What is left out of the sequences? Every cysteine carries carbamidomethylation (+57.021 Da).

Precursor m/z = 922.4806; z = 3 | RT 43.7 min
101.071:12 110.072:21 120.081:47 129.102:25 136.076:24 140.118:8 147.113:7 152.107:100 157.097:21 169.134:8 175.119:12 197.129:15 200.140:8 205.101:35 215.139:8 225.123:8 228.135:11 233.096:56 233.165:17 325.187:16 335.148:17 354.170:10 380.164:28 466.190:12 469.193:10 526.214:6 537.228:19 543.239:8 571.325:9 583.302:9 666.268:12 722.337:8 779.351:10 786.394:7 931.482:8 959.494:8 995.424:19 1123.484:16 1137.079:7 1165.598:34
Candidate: TMFIGGLQGAK(cr)WEIPHQEIQNATK - fairly confident
Modified residues: crotonylation on K11; Theoretical neutral mass: 2764.4007 Da; Backbone bonds with an ion: 7 of 23; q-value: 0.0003; Neutral mass: 2764.420 Da; Order not fixed by the main ion series: T1-M2, G5-Q8, G9-I14, P15-H16, Q17-T23
What each peak is:
101.071 12 immonium Q
110.072 21 immonium H
120.081 47 immonium F
129.102 25 y1-H2O
136.076 24 n/a
140.118 8 n/a
147.113 7 y1
152.107 100 n/a
157.097 21 n/a
169.134 8 n/a
175.119 12 n/a
197.129 15 n/a
200.140 8 n/a
205.101 35 a2
215.139 8 n/a
225.123 8 n/a
228.135 11 internal-IGG
233.096 56 b2
233.165 17 n/a
325.187 16 internal-GAK(cr)
335.148 17 n/a
354.170 10 n/a
380.164 28 b3
466.190 12 n/a
469.193 10 n/a
526.214 6 n/a
537.228 19 n/a
543.239 8 n/a
571.325 9 n/a
583.302 9 y10++
666.268 12 n/a
722.337 8 n/a
779.351 10 n/a
786.394 7 y7-NH3
931.482 8 y8
959.494 8 y16++
995.424 19 n/a
1123.484 16 n/a
1137.079 7 y20++
1165.598 34 y10

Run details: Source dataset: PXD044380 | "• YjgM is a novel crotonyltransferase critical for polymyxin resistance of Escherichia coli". Sample: Escherichia coli. Recorded for this sample: material: whole-cell protein; genotype: wild type; extract: crotonyl-lysine peptide enrichment. Digestion was done with trypsin. Spectra were recorded on Q Exactive using HCD fragmentation.